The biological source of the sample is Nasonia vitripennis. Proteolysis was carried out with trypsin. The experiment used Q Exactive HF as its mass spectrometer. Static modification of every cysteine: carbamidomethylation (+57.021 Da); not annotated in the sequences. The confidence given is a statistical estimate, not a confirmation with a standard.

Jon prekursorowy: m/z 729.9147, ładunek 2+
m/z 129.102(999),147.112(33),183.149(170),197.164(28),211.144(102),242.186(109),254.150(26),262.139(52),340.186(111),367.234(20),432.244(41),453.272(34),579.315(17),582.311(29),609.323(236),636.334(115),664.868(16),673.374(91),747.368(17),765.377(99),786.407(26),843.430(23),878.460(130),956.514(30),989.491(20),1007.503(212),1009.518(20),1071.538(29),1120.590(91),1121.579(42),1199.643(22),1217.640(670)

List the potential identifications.
IKPLEIEGFGIDK, very high

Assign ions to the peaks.
  129.10 y1-18
  147.11 y1
  183.15 PL-28 internal
  211.14 PL internal
  242.19 b2
  262.14 y2
  340.19 PLE internal
  432.24 y4
  453.27 PLEI internal
  579.32 y5
  582.31 PLEIE internal
  609.32 y11^2+
  636.33 y6
  673.37 y12^2+
  747.37 y7-18
  765.38 y7
  878.46 y8
  989.49 y9-18
  1007.50 y9
  1120.59 y10
  1217.64 y11

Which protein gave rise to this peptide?
Troponin T (A0A7M7QA75), residues 220 to 232 (shared; other genes: 1).

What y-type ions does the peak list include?
y1, y2, y4, y5, y6, y7, y8, y9, y10, y11 and y12.

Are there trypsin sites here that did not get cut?
No, none.